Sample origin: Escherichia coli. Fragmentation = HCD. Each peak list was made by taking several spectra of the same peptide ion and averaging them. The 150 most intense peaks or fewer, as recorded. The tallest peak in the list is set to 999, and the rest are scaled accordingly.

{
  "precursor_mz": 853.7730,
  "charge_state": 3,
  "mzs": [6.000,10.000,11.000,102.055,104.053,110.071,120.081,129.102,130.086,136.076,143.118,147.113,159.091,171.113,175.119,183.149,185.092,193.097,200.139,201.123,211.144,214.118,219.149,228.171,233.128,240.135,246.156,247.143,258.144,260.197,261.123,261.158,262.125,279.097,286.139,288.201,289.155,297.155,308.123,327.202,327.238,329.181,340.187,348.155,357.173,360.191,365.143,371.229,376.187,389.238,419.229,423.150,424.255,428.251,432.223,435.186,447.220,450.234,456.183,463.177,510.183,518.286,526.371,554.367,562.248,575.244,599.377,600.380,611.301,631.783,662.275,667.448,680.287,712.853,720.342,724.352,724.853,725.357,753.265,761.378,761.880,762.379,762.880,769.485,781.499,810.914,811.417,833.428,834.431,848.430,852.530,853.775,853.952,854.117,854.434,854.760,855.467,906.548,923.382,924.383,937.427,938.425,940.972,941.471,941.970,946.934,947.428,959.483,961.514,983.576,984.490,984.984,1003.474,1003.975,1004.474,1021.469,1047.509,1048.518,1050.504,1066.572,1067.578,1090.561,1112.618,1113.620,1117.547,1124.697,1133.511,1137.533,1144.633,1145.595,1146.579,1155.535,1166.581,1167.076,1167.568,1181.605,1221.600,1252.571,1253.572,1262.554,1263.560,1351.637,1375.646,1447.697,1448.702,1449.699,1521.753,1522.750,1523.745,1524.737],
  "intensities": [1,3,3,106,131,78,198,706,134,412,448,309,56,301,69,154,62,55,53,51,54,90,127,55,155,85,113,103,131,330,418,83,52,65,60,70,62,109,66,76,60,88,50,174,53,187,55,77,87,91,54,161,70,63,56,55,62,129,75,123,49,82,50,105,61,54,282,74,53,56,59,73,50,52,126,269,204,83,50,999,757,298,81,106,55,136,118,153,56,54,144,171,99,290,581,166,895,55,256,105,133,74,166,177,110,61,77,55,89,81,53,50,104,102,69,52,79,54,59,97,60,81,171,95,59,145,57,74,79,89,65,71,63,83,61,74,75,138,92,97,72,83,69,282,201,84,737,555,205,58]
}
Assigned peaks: 147.113 y1 +K | 260.197 y2 +L | 389.238 y3 +E | 518.286 y4 +E | 720.342 y6 +SD | 833.428 y7 +L | 961.514 y8 +K | 1090.561 y9 +E | 1221.600 y10 +M | 611.301 y10++ | 1447.697 y12 +PE | 724.352 y12++ | 946.934 y16++ | 1003.474 y17++ +I | 1166.581 y20++ +VNI | 228.171 b2 +KV | 327.238 b3 +V | 554.367 b5 +NI | 667.448 b6 +I | 781.499 b7 +N | 983.576 b9 +AM | 1112.618 b10 +E | 129.102 y1-H2O | 130.086 y1-NH3 | 371.229 y3-H2O | 211.144 b2-NH3 | 424.255 b4-NH3 | 526.371 a5 | 853.775 parent+++ | 327.202 int VNI | 102.055 immonium E | 104.053 immonium M | 724.853 y12++ iso1 | 725.357 y12++ iso2 | 834.431 y7 iso1 | 854.117 parent+++ iso1 | 947.428 y16++ iso1 | 1003.975 y17++ iso1 | 1004.474 y17++ iso2 | 1113.620 b10 iso1 | 1167.076 y20++ iso1 | 1167.568 y20++ iso2 | 1448.702 y12 iso1 | 1449.699 y12 iso2
Sequence: KVVNIINAMEPEMEKLSDEELK (confidence 0.99)
Modifications: none; Monoisotopic mass: 2558.2972 Da; Matched intensity: 28%; Bond coverage: 16 of 21; Order not fixed by the main ion series: K1-V2, N4-I5, A8-M9, P11-E12, S17-D18